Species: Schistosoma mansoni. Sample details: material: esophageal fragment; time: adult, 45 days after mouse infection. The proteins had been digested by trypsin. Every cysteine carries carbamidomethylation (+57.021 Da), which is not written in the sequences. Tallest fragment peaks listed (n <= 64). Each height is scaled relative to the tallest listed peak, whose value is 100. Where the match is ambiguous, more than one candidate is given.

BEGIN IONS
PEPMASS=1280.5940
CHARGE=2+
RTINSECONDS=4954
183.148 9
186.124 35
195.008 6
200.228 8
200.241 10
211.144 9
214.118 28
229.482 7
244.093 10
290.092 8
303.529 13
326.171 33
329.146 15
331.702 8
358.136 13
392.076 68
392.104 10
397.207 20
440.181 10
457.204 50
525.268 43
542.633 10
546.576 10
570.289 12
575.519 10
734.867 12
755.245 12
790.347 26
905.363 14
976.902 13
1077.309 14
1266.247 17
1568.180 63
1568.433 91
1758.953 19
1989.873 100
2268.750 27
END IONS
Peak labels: [(790.347, "y6"), (214.118, "b2"), (329.146, "b3"), (457.204, "b5"), (570.289, "b6"), (440.181, "b5-17"), (186.124, "a2"), (244.093, "internal DAG"), (326.171, "internal PID"), (397.207, "internal PIDA"), (525.268, "internal PIDAQ")]
Interpretation: NVDAGIPIDAQWFDIDYMDAYK [probable, 90%]
Chemical formula: C117H166N26O37S; Precursor mass error: +4.2 ppm; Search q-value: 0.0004